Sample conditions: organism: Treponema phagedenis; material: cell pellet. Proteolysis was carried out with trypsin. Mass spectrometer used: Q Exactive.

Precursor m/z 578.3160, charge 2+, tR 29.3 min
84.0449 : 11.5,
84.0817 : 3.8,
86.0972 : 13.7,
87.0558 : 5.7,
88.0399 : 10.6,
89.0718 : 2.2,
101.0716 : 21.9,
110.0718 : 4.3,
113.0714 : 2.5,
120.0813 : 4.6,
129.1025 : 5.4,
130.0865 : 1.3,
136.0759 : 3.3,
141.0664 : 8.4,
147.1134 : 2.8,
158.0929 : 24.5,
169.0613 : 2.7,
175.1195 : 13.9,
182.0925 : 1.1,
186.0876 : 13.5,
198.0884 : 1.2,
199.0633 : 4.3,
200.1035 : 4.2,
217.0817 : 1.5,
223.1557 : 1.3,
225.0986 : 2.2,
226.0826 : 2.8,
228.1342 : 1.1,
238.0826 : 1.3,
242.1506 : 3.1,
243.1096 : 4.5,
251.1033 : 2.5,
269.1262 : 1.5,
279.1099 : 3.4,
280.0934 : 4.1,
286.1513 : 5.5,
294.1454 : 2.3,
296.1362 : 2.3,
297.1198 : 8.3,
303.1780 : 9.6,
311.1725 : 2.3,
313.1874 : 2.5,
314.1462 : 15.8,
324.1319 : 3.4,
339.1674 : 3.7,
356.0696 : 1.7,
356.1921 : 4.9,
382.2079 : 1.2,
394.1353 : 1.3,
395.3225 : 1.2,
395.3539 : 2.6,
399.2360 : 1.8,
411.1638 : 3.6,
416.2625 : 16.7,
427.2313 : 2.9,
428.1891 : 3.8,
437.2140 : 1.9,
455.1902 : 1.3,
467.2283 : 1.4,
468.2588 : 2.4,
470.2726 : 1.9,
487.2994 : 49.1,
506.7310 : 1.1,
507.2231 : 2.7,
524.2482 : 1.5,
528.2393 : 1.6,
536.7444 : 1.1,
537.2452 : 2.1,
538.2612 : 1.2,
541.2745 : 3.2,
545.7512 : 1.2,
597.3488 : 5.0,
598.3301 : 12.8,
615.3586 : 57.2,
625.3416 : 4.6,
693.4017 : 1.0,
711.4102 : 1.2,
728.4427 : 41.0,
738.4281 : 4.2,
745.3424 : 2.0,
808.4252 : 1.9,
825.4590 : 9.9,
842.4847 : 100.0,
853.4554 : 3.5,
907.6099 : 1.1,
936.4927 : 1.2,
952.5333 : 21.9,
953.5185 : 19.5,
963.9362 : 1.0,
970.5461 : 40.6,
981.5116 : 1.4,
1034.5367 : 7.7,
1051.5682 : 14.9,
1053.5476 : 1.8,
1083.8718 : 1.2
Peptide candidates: {"NAQNLQALQR": "confident, 99%"}
Modifications: none; Formula: C47H82N18O16; Theoretical neutral mass: 1154.6156 Da; Mass error: +1.6 ppm; Bonds covered: 8 of 9; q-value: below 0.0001; Neutral mass: 1154.617 Da; Order taken from the database: N1-A2
Interpreted peaks: 842.4847 y7; 615.3586 y5; 487.2994 y4; 728.4427 y6; 970.5461 y8; 158.0929 a2; 101.0716 Q immonium; 953.5185 y8-NH3; 416.2625 y3; 314.1462 b3; 175.1195 y1; 86.0972 L/I immonium; 186.0876 b2; 598.3301 y5-NH3; 84.0449 Q-NH3 immonium; 825.4590 y7-NH3; 303.1780 y2; 297.1198 b3-NH3; 87.0558 a1; 286.1513 a3; 356.1921 QNL internal; 243.1096 QN internal; 200.1035 AQ internal; 428.1891 b4; 411.1638 b4-NH3; 853.4554 b8; 541.2745 b5; 242.1506 LQ internal; 427.2313 AQNL internal; 169.0613 b2-NH3; 313.1874 LQA internal; 296.1362 b3-H2O; 470.2726 y4-NH3; 399.2360 y3-NH3; 524.2482 b5-NH3; 981.5116 b9; 711.4102 y6-NH3; 228.1342 NL internal